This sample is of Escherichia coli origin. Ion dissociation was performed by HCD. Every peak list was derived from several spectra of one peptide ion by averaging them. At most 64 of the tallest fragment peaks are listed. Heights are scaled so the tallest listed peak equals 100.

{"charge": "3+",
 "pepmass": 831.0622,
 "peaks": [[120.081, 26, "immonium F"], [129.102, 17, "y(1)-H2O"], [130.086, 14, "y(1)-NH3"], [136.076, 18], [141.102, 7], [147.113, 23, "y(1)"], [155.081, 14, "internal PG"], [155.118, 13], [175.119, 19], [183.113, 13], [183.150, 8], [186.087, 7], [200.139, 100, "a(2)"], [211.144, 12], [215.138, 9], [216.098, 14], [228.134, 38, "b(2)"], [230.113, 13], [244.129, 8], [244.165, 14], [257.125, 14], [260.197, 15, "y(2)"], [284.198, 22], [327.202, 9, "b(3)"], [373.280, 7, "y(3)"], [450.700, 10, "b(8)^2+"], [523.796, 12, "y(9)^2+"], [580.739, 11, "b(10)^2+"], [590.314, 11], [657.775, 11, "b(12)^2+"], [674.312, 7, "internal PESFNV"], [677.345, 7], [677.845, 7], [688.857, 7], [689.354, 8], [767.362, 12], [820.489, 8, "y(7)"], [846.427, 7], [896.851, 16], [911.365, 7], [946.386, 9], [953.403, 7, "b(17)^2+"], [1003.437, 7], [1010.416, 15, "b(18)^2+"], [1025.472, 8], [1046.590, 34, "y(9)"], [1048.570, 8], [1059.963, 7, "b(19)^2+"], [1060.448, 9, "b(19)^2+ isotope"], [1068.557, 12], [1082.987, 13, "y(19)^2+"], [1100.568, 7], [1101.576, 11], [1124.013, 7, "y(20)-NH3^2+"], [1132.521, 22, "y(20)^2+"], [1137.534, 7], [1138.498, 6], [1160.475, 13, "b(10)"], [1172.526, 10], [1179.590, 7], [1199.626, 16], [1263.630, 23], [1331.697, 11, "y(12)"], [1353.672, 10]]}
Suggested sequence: NIVDGNHQMEPGMPESFNVLLK and a sodium ion in place of a proton (+21.982 Da), position not fixed by the fragments, probability 0.99
Protein: DNA-directed RNA polymerase subunit beta (rpoB, P0A8V2)